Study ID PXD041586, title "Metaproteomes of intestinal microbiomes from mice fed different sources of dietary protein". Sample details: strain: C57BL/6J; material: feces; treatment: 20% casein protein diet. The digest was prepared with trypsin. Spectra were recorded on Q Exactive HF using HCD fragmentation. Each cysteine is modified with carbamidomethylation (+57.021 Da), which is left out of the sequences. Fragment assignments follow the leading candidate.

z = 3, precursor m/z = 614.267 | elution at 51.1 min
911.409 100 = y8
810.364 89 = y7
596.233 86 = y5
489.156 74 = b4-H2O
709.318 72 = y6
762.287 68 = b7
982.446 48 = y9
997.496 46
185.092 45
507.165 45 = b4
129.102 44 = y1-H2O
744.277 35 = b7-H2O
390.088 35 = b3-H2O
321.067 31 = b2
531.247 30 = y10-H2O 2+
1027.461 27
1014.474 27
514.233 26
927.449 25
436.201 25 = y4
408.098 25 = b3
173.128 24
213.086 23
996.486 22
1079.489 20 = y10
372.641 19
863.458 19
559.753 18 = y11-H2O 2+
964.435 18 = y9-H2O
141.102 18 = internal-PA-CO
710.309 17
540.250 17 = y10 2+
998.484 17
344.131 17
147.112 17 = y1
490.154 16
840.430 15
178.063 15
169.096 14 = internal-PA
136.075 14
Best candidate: CCSVPTGPATTICSSDK (0.99)
Molecular formula: C72H121N21O29S3
Order not fixed by the main ion series: P5-G7, S14-D16